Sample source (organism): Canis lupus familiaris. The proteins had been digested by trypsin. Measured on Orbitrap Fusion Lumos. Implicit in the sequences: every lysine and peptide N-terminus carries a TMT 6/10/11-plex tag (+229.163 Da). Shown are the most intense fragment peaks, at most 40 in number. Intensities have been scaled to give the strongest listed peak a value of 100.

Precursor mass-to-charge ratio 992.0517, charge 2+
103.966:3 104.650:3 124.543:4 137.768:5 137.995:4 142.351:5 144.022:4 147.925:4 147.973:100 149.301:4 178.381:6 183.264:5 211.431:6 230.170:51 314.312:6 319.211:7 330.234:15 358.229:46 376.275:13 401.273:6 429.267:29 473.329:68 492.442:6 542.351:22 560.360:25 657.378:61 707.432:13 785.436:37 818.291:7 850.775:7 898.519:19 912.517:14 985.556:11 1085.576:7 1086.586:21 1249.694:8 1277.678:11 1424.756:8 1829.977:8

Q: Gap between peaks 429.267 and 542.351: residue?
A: The gap equals 113.084 and corresponds to leucine or isoleucine (L/I), which has a residue mass of 113.084.

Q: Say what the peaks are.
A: 230.170 [whole tag], 330.234 [a1], 358.229 [b1], 376.275 [y1], 401.273 [a2], 429.267 [b2], 473.329 [y2], 542.351 [b3], 560.360 [y3], 657.378 [b4], 707.432 [y4], 785.436 [b5], 898.519 [b6], 985.556 [b7], 1085.576 [y8]

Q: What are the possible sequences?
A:
1) QALDQISSGFFSPK: 99%

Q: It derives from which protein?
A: Alpha-1,4 glucan phosphorylase (PYGB, A0A8I3Q024), residues 779 to 792.